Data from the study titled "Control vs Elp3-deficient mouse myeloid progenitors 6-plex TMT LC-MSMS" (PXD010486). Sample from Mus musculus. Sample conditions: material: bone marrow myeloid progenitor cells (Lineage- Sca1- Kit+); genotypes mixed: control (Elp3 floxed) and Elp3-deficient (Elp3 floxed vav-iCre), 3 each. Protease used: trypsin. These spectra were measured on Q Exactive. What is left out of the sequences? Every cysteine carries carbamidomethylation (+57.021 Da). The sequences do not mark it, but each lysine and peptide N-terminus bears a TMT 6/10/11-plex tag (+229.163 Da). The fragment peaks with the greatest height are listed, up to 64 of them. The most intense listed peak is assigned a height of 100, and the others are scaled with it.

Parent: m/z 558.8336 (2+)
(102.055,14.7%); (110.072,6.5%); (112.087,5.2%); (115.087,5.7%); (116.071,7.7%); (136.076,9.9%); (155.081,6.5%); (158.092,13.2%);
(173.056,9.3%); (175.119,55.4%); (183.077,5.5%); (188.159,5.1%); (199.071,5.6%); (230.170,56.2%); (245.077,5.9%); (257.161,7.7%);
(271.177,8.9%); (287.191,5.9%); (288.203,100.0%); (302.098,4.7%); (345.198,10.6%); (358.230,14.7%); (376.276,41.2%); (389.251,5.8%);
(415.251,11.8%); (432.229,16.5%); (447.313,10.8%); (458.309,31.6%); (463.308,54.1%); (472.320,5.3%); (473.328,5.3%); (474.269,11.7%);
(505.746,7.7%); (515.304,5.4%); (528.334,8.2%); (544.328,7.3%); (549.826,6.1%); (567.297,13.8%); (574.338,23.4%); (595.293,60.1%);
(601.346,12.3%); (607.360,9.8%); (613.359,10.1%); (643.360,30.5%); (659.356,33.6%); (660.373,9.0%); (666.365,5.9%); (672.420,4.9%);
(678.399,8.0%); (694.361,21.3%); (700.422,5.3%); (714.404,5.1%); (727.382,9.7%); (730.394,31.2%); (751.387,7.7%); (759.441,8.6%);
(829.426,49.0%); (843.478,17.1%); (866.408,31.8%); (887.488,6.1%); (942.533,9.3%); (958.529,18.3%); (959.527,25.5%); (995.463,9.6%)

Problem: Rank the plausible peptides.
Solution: QVSN(deam)AIVR
Conf.: 99%

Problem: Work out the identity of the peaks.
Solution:
* 112.09 = immonium R-NH3
* 158.09 = y1-NH3
* 175.12 = y1
* 230.17 = tag ion
* 257.16 = y2-NH3
* 358.23 = b1
* 458.31 = y4
* 544.33 = b3
* 549.83 = prec-H2O 2+
* 659.36 = b4
* 660.37 = y6
* 730.39 = b5
* 759.44 = y7
* 843.48 = b6